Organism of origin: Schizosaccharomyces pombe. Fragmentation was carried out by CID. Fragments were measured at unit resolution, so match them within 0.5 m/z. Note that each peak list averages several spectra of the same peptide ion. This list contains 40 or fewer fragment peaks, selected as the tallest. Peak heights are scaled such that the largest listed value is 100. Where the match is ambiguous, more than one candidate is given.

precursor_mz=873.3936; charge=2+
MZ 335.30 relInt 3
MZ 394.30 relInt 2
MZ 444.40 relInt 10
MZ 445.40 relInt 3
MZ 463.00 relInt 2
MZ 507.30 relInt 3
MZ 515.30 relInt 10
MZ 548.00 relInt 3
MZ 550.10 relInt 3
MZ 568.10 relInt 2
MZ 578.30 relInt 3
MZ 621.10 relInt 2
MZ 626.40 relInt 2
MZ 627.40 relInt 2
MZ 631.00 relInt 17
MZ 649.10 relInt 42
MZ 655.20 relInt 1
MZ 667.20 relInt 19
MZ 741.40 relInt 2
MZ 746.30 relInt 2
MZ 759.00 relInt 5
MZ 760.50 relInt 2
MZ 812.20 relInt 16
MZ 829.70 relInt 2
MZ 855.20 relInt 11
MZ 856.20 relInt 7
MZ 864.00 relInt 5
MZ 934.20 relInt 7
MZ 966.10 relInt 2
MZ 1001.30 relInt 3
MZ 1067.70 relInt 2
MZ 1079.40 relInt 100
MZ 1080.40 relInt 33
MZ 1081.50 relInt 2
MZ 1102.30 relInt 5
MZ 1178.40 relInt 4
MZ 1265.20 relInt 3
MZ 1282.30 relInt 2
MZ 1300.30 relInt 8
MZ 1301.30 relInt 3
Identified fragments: 507.30 y4; 578.30 y5; 649.10 y6; 812.20 y7; 1079.40 y10; 1178.40 y11; 568.10 b5; 667.20 b6; 934.20 b9; 631.00 y6-H2O; 550.10 b5-H2O; 1080.40 y10 isotope
Proposed sequence: SYETSVPGIYAAGDC(cam)R
Confidence: 99%
Runners-up: none close
Modified residues: carbamidomethylation on C15 | Chemical formula: C74H112N20O27S | Monoisotopic mass: 1744.7726 Da | From protein: Glutamate synthase [NADH] (glt1, Q9C102) | Protein positions: 2053-2068 | Stretches of unproven order: S1-S5, P7-I9, G13-R16